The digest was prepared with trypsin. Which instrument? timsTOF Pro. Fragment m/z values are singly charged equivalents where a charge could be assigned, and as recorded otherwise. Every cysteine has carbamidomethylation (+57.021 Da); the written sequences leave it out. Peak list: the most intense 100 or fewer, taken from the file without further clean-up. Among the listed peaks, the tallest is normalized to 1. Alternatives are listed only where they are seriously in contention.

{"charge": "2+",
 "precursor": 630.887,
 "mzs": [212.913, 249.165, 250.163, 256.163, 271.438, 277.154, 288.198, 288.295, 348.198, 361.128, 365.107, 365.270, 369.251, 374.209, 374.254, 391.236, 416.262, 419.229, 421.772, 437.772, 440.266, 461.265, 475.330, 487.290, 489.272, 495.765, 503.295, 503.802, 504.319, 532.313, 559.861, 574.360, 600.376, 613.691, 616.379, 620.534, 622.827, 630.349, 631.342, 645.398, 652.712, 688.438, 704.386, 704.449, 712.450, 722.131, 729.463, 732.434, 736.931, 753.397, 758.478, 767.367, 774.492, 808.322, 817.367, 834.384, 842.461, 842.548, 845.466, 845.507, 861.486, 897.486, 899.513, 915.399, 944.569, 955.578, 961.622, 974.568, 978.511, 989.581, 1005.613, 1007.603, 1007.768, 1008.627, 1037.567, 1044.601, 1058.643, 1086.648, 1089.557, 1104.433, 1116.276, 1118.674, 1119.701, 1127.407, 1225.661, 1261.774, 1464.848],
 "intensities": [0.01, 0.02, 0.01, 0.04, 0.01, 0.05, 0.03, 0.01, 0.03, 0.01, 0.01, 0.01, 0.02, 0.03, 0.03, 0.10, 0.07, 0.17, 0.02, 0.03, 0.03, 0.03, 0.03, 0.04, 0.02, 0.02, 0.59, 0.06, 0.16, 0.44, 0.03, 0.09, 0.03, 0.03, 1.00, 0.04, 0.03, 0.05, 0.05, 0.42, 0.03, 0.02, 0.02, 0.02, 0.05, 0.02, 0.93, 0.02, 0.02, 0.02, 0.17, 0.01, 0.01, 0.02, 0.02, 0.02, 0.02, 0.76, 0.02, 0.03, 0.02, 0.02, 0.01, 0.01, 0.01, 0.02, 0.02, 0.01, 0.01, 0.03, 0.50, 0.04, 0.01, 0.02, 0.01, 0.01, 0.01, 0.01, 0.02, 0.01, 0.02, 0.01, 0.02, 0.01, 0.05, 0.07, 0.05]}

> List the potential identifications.
AAIYLLISQLR
Probability: 99%
Also possible: n/a

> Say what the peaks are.
616.38 y5; 729.46 y6; 842.55 y7; 503.30 y4; 1005.61 y8; 532.31 b5; 645.40 b6; 758.48 b7; 419.23 b4; 504.32 a5; 391.24 a4; 416.26 y3; 277.15 int. IY; 256.16 b3; 845.51 b8; 421.77 y7++; 1086.65 b10